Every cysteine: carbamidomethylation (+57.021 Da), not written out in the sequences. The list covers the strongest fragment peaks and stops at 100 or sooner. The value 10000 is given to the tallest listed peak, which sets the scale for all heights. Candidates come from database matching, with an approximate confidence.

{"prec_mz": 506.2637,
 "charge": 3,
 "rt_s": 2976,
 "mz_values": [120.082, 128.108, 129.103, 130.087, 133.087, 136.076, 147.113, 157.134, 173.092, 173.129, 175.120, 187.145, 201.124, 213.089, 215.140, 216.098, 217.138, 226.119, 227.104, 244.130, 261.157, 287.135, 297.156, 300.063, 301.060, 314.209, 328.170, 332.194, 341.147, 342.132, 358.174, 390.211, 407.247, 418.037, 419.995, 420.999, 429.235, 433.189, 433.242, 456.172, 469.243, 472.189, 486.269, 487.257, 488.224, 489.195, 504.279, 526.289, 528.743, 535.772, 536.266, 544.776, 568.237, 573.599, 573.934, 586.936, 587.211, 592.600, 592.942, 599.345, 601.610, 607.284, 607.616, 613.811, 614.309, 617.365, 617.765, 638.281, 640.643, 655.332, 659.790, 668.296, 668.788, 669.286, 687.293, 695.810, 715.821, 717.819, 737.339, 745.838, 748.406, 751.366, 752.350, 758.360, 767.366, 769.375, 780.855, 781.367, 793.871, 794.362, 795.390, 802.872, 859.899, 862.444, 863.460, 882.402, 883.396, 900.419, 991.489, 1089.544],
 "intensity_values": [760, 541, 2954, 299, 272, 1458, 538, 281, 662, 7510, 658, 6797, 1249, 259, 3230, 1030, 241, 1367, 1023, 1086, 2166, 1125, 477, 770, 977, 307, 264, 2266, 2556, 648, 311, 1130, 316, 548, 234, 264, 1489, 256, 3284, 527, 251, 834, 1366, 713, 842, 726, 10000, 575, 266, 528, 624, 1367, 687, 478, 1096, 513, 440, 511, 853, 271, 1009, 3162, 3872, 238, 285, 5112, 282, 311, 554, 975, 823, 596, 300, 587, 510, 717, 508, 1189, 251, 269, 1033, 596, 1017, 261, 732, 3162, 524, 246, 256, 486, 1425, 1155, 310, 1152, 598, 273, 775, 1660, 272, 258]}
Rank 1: TLVDPENMLATANK [99%]
Mods: none
Elemental formula: C64H109N17O23S
Share of listed intensity explained: 56%
Stretches of unproven order: T1-L2
Fragment ions: 129.10 = y1-H2O; 130.09 = y1-NH3; 147.11 = y1; 173.09 = AT internal; 187.15 = a2; 213.09 = DP internal; 215.14 = b2; 227.10 = PE internal; 244.13 = y2-NH3; 261.16 = y2; 287.14 = TAN internal; 314.21 = b3; 332.19 = y3; 341.15 = PEN internal; 342.13 = DPE internal; 358.17 = ATAN internal; 429.24 = b4; 433.24 = y4; 456.17 = DPEN internal; 472.19 = PENM internal; 486.27 = y5-H2O; 487.26 = y5-NH3; 504.28 = y5; 526.29 = b5; 535.77 = y10-H2O++; 536.27 = y10-NH3++; 544.78 = y10++; 617.37 = y6; 655.33 = b6; 748.41 = y7; 751.37 = b7-H2O; 752.35 = b7-NH3; 769.38 = b7; 862.44 = y8; 882.40 = b8-H2O; 883.40 = b8-NH3; 900.42 = b8; 991.49 = y9

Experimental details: The sample was sourced from Homo sapiens. The protease here was trypsin. Fragment ions were generated by HCD.